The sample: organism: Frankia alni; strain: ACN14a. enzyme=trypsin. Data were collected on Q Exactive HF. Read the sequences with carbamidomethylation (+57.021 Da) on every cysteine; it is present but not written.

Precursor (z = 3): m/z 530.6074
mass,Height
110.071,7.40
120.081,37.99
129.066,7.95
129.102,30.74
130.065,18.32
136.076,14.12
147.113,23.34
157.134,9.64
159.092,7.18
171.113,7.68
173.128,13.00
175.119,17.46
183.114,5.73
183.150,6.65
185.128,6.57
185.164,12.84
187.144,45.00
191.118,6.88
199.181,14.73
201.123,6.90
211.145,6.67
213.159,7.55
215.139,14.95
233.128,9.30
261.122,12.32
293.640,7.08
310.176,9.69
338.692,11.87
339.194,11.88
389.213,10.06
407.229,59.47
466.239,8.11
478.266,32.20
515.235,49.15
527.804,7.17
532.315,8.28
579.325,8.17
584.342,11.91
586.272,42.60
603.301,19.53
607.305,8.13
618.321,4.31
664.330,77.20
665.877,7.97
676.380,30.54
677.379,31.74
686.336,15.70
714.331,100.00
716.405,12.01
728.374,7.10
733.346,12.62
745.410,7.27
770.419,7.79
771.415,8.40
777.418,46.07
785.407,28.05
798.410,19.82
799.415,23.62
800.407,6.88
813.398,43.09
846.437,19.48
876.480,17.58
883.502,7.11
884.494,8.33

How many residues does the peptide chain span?
Length: 14 residues.

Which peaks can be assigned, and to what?
y1+ 147.113 | y2+ 310.176 | y3+ 407.229 | y4+ 478.266 | y5+ 607.305 | y6+ 664.330 | y7+ 777.418 | y7++ 389.213 | y8+ 876.480 | b4+ 515.235 | b5+ 586.272 | b5++ 293.640 | b6+ 714.331 | b7+ 813.398 | y1-H2O+ 129.102 | a6+ 686.336 | a7+ 785.407 | internal LG 171.113 | internal VL-CO 185.164 | internal VL 213.159 | internal PY-CO 233.128 | internal PY 261.122 | imm. Y 136.076 | imm. W 159.092

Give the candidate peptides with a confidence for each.
RGWDAQVLGEAPYK (99%)

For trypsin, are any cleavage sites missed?
Missed cleavages: 1; C-terminal to R1.